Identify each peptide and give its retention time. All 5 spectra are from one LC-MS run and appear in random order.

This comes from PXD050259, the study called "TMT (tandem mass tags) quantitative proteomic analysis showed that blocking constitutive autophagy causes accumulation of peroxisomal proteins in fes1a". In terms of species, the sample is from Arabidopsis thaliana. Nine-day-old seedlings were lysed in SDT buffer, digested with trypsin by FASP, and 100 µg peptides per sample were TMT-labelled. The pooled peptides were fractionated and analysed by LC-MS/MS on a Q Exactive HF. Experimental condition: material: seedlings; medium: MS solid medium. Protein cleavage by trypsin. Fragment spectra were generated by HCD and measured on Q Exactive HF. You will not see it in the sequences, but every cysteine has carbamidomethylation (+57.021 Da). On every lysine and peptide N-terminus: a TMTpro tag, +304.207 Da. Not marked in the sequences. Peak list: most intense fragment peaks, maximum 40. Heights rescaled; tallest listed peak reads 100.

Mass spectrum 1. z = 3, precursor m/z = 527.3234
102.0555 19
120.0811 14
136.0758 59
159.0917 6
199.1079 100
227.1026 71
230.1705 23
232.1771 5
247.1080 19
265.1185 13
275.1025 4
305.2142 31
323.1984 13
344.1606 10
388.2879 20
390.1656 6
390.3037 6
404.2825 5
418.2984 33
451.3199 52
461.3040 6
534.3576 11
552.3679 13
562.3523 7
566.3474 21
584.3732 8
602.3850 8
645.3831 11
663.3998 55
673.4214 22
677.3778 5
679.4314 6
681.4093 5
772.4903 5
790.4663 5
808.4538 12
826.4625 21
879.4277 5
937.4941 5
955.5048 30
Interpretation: LPSAVEIDK
Confidence: secure
Peak annotations:
451.32: y1
418.30: b1
305.21: whole tag
673.42: b4
566.35: y2
102.06: immonium E
602.39: b3
584.37: b3-18
390.30: a1
679.43: y3
772.49: b5
790.47: y4-18
Eluted at 62.6 min

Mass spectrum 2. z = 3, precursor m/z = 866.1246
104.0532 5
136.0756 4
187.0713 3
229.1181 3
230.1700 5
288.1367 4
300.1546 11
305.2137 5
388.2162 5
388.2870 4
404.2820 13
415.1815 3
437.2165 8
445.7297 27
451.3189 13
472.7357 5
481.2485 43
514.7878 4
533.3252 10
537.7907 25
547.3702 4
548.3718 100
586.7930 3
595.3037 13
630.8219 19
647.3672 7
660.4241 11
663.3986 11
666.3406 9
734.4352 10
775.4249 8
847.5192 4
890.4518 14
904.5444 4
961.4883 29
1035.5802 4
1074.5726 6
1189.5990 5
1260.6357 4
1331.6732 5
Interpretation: VENQDAIDAAMVGMLADPK
Confidence: secure
Peak annotations:
548.37: y2
961.49: b6
890.45: b5
451.32: y1
404.28: b1
663.40: y3
300.15: internal DAI
734.44: y4
533.33: b2
775.42: b4
647.37: b3
1074.57: b7
1331.67: b10
104.05: immonium M
305.21: whole tag
1189.60: b8
288.14: internal MVG
1260.64: b9
1035.58: y7
847.52: y5
187.07: internal DA
229.12: internal ID
415.18: internal DAID
Eluted at 78.0 min

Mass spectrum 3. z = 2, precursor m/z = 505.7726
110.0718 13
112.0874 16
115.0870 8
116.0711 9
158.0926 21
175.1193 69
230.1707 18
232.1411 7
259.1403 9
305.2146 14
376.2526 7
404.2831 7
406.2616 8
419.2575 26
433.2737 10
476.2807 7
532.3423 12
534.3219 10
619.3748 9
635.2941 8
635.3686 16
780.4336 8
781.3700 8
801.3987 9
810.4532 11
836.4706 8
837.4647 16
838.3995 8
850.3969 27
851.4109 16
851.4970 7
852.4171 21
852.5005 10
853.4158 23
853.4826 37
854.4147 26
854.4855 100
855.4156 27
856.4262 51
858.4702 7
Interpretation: AGVSCGR
Confidence: secure
Peak annotations:
175.12: y1
158.09: y1-17
112.09: immonium R-17
305.21: whole tag
532.34: b3
433.27: b2
619.37: b4
635.29: y6
376.25: b1
232.14: y2
Eluted at 14.5 min

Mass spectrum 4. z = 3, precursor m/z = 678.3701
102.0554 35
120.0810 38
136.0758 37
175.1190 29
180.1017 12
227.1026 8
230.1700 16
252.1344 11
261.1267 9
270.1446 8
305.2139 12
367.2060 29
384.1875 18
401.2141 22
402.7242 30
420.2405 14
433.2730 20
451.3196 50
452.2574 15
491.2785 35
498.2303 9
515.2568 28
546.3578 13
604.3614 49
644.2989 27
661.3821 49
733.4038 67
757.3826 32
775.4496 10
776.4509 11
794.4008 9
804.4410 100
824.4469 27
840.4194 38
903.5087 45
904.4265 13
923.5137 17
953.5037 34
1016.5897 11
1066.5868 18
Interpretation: DAIEAVLLM[+15.9949]IENPER
Confidence: secure
Peak annotations:
804.44: b5
733.40: b4
604.36: b3
903.51: b6
840.42: y7-64
491.28: b2
102.06: immonium E
953.50: y8-64
757.38: y6
175.12: y1
515.26: y4
644.30: y5
401.21: y3
1066.59: y9-64
384.19: y3-17
420.24: b1
904.43: y7
305.21: whole tag
776.45: a5
1016.59: b7
498.23: y4-17
261.13: internal LM[+15.9949]
227.10: internal PE
Eluted at 80.7 min

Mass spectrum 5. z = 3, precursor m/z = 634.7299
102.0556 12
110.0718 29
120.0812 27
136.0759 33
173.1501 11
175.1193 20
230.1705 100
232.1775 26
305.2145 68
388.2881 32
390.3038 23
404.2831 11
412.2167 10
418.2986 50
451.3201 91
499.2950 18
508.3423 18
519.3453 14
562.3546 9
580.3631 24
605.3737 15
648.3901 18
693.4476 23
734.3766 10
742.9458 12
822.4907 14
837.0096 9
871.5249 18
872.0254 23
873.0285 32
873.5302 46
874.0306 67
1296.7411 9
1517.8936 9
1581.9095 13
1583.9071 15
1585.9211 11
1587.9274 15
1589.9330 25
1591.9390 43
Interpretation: LTEKELEK
Confidence: secure
Peak annotations:
451.32: y1
305.21: whole tag
418.30: b1
580.36: y2
390.30: a1
693.45: y3
648.39: b3
605.37: b5^2+
822.49: y4
519.35: b2
102.06: immonium E
742.95: y7^2+
562.35: y2-18
Eluted at 49.8 min